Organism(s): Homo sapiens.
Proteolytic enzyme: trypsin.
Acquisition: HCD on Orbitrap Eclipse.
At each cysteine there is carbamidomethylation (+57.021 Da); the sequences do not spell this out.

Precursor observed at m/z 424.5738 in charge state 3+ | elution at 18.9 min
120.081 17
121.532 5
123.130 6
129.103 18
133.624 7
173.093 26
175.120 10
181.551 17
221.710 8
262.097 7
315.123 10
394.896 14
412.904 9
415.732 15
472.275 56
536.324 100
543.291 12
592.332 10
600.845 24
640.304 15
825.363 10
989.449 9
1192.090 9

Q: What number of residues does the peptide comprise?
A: 10 residues long.

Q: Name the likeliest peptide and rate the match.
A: AEKLERELQR
Estimated confidence: high

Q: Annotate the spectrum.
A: 175.120 (y1) | 415.732 (y6^2) | 472.275 (y7^2) | 536.324 (y8^2) | 600.845 (y9^2) | 592.332 (y9-NH3^2) | 173.093 (a2)

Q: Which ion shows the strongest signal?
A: The annotation at m/z 536.324 is y8^2, which stands for the last 8 residues (KLERELQR), charge 2+.

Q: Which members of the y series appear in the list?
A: y1, y6, y7, y8 and y9.